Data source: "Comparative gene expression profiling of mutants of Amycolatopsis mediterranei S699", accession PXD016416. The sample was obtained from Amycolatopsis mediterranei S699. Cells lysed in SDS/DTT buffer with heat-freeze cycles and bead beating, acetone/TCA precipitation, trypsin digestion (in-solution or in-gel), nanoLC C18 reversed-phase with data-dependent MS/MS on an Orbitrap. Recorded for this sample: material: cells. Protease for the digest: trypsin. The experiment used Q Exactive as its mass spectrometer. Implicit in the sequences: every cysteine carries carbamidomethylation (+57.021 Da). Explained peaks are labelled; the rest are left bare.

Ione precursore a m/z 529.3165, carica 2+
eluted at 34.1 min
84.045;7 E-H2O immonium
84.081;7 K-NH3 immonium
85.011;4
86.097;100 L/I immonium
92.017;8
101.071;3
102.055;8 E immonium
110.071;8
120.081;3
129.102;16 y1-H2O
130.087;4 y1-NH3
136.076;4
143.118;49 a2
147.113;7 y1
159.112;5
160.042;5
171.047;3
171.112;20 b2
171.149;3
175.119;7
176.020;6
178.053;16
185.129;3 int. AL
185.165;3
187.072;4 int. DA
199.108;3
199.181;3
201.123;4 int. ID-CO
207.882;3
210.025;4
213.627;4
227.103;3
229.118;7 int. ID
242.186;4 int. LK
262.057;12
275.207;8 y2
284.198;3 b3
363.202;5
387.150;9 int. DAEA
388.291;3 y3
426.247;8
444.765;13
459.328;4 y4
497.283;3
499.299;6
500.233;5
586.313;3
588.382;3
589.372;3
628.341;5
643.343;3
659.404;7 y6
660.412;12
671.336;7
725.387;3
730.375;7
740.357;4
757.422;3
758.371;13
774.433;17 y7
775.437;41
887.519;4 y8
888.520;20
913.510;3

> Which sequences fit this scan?
GLIDAEALKK
Reliability: firm, 99%

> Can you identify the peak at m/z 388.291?
At m/z 388.291: y3, corresponding to the last 3 residues (LKK), charge 1+.

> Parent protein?
D-3-phosphoglycerate dehydrogenase (RAM_08605, A0A9R0U723), residues 214 to 223.